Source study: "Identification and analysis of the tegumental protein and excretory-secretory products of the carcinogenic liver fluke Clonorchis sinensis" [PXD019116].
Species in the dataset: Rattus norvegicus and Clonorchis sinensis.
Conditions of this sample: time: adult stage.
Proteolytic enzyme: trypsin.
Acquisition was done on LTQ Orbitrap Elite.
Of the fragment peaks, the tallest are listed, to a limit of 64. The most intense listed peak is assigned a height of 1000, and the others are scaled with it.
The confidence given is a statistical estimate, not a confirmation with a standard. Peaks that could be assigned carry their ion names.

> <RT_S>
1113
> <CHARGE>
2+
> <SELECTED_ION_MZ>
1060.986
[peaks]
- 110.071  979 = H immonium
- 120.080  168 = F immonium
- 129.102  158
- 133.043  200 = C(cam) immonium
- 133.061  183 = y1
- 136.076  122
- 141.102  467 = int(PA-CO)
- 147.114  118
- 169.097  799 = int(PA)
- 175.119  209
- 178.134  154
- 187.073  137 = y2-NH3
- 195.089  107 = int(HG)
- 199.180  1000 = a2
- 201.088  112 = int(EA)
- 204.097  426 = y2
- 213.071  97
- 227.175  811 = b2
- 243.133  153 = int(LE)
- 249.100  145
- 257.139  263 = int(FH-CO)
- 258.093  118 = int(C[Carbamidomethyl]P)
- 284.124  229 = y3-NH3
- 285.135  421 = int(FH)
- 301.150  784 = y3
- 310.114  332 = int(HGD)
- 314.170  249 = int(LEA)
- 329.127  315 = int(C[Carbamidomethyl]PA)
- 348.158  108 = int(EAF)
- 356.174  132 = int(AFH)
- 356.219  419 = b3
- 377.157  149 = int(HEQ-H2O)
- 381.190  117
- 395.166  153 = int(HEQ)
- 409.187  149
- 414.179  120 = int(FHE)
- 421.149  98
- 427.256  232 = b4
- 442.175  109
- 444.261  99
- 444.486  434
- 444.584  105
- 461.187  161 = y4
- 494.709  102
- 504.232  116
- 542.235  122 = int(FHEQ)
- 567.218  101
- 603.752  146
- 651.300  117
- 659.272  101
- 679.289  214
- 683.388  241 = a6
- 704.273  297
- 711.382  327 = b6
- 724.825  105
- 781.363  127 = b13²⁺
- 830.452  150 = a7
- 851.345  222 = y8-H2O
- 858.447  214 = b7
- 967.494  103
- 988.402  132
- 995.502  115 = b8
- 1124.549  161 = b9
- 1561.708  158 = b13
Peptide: LLEAFHFHEQHGDVC[Carbamidomethyl]PAN
Estimated confidence: confident
Mods: carbamidomethylation on C15
Elemental formula: C94H133N27O28S
Matched intensity: 76%
Backbone bonds with an ion: 12 of 17
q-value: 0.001